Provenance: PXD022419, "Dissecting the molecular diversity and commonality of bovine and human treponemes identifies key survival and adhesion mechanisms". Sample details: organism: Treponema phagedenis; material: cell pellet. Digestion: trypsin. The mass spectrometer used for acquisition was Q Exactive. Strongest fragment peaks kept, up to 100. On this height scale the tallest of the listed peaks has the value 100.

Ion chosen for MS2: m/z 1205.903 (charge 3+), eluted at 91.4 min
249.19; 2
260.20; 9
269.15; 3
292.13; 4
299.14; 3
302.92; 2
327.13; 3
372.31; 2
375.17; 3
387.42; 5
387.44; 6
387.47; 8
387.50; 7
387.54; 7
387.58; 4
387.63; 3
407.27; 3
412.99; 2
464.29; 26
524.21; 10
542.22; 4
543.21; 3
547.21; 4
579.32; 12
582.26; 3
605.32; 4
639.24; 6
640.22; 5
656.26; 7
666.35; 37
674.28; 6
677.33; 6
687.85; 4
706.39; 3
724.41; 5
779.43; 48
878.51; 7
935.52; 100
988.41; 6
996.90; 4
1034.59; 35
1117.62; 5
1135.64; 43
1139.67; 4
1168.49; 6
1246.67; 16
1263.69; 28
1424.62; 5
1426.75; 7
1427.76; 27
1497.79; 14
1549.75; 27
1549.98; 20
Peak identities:
y2 +LK 260.20
y3 +F 407.27
y4 +G 464.29
y5 +D 579.32
y6 +S 666.35
y7 +L 779.43
y8 +V 878.51
y9 +G 935.52
y10 +V 1034.59
y11 +T 1135.64
y12 +Q 1263.69
y13 +Y 1426.75
y14 +A 1497.79
b6 674.28
b10 1168.49
y11-H2O 1117.62
y12-NH3 1246.67
b3-H2O 327.13
b5-H2O 542.22
b5-NH3 543.21
b6-H2O 656.26
b9-NH3 988.41
int YQ 292.13
int NPS 299.14
int PSFYS 582.26
Call: ENTNTNPSFYSLFNSTDDAAYQTVGVLSDGFLK
Confidence in the match: highly likely, 90%
Chemical formula: C160H235N39O57
Bond coverage: 15 of 32
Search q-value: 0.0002
Protein: ATP-dependent zinc metalloprotease FtsH (ftsH, A0A0B7GPU4)
Order taken from the database: E1-N6, P7-Y10, S11-A19, L32-K33